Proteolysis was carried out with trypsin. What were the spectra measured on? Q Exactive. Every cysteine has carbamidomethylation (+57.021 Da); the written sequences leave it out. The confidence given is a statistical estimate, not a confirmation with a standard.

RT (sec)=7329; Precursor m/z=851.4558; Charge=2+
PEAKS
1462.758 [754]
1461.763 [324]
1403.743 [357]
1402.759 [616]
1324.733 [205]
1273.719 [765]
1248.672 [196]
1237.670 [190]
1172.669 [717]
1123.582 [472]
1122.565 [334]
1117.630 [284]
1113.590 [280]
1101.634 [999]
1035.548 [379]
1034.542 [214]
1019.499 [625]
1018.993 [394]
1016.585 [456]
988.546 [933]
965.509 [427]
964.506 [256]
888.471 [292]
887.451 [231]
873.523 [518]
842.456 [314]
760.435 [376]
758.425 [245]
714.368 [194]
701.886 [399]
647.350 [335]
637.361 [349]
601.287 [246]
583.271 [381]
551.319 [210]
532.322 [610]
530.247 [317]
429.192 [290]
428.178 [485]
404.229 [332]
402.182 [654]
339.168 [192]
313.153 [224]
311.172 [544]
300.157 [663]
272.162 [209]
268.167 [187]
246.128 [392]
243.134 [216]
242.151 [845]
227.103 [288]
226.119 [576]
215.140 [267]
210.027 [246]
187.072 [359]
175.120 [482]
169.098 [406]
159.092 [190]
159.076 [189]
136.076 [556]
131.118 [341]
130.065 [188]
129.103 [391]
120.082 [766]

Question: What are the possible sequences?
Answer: DAIETALDLLDKGTAR
Posterior probability: 99%

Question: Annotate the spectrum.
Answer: 175.120 [y1], 404.229 [y4], 532.322 [y5], 647.350 [y6], 760.435 [y7], 873.523 [y8], 988.546 [y9], 1101.634 [y10], 551.319 [y10 2+], 1172.669 [y11], 1273.719 [y12], 637.361 [y12 2+], 1402.759 [y13], 701.886 [y13 2+], 758.425 [y14 2+], 187.072 [b2], 300.157 [b3], 530.247 [b5], 601.287 [b6], 714.368 [b7], 583.271 [b6-H2O], 159.076 [a2], 272.162 [a3], 842.456 [p-H2O 2+], 215.140 [int IE-CO], 243.134 [int IE]
Another precursor seems to contribute: LQCLPQSDFPELSAGTFSHIFR (3+), giving 242.151 [b2], 402.182 [b3], 964.506 [y8], 1035.548 [y9], 1461.763 [y13]